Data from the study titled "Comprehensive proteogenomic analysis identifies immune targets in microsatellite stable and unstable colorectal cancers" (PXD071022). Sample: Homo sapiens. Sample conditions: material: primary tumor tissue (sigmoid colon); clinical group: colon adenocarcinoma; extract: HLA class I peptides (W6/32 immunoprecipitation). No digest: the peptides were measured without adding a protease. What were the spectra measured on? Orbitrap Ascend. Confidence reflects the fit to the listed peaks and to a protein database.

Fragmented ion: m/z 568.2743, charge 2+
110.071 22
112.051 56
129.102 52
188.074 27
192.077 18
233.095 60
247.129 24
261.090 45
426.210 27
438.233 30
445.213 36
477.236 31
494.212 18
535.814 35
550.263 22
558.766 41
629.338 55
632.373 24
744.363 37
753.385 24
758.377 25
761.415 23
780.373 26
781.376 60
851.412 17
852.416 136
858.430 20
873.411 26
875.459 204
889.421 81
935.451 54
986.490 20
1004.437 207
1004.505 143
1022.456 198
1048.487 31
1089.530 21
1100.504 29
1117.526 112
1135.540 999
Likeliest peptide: MENERTKDL (confidence 0.99)
Modified residues: none; Formula: C45H78N14O18S; Mass error: +0.1 ppm; Explained intensity: 62%; Bonds covered: 6 of 8; Protein: Vigilin (HDLBP, Q00341); Location: 504-512; Residues the ladder does not order: R5-K7
Peak annotations: 233.095 -> a2, 247.129 -> y2, 261.090 -> b2, 438.233 -> y7 2+, 445.213 -> b7 2+, 494.212 -> b8-NH3 2+, 632.373 -> y5, 761.415 -> y6, 858.430 -> y7-NH3, 875.459 -> y7, 889.421 -> b7, 986.490 -> y8-H2O, 1004.437 -> b8, 1004.505 -> y8, 1135.540 -> precursor